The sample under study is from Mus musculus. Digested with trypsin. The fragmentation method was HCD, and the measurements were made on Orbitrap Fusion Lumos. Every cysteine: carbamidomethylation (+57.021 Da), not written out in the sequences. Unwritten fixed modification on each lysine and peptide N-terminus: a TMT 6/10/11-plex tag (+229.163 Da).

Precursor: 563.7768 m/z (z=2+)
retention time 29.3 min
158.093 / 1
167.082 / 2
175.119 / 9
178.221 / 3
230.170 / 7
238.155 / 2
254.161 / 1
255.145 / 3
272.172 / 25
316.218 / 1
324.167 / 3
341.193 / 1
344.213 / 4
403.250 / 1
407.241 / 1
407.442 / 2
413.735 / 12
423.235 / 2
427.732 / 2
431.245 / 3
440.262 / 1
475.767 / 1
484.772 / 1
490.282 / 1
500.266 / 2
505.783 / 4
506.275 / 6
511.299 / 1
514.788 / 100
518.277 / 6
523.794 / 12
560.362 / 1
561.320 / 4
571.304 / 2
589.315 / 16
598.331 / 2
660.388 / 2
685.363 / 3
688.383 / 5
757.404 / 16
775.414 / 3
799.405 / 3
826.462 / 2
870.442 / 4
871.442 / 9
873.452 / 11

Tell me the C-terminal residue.
That is arginine (R).

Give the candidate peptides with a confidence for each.
NSSAVS(+79.97)PR - 0.99

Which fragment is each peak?
514.79 -> parent-H3PO4²⁺ | 272.17 -> y2 | 589.32 -> b4 | 757.40 -> b6-H3PO4 | 175.12 -> y1 | 230.17 -> whole tag | 518.28 -> b3 | 688.38 -> b5 | 561.32 -> a4 | 344.21 -> b1 | 255.15 -> y2-NH3 | 685.36 -> y7-H3PO4 | 431.25 -> b2 | 660.39 -> a5 | 598.33 -> y6-H3PO4 | 500.27 -> b3-H2O | 571.30 -> b4-H2O | 158.09 -> y1-NH3 | 316.22 -> a1 | 254.16 -> y2-H2O | 403.25 -> a2 | 341.19 -> y3-H3PO4 | 490.28 -> a3 | 511.30 -> y5-H3PO4 | 440.26 -> y4-H3PO4

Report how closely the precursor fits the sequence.
The calculated m/z is 563.7764, so the error is +0.7 ppm.

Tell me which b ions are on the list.
b1, b2, b3, b4 and b5.